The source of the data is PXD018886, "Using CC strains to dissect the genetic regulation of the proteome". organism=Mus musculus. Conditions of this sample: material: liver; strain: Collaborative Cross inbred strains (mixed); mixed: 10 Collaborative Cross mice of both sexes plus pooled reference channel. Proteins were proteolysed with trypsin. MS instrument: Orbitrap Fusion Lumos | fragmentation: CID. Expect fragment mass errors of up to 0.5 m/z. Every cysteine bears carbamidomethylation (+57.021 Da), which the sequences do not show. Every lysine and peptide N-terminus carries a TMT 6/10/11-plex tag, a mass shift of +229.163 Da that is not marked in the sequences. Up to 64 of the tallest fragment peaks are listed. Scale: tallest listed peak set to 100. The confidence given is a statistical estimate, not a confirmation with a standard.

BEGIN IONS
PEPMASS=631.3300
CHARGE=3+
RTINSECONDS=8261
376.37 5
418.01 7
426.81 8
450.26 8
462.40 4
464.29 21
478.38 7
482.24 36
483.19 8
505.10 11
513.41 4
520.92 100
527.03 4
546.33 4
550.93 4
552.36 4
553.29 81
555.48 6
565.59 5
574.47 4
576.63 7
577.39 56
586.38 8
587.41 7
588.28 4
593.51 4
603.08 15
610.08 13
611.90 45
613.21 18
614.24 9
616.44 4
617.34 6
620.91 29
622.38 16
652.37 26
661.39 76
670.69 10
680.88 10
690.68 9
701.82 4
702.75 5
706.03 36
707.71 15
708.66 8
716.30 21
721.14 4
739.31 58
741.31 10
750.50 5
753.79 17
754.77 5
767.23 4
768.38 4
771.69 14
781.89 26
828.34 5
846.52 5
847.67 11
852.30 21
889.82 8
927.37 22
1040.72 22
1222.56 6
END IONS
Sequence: LPDWWLISVACM(+15.99)R [high]
Monoisotopic mass: 1890.9687 Da; Mass error: -0.3 ppm; Explained intensity: 65%; From protein: Acyl-coenzyme A synthetase ACSM5, mitochondrial (Acsm5, Q8BGA8); Taxon: Mus musculus; Observed mass: 1890.968 Da; Residues whose order the peaks leave open: L1-D3, C11-R13
Peaks accounted for:
426.81 → y(7)++
464.29 → y(3)-H2O+ or b(5)++
482.24 → y(3)+
483.19 → y(3)+ iso1
520.92 → b(6)++
553.29 → y(4)+
555.48 → b(3)+
576.63 → y(9)++
577.39 → b(7)++
611.90 → b(8)-H2O++
620.91 → b(8)++
652.37 → y(5)+
661.39 → b(9)-H2O++
670.69 → b(9)++
706.03 → b(10)++
739.31 → y(6)+
741.31 → b(4)+
852.30 → y(7)+
927.37 → b(5)+
1040.72 → b(6)+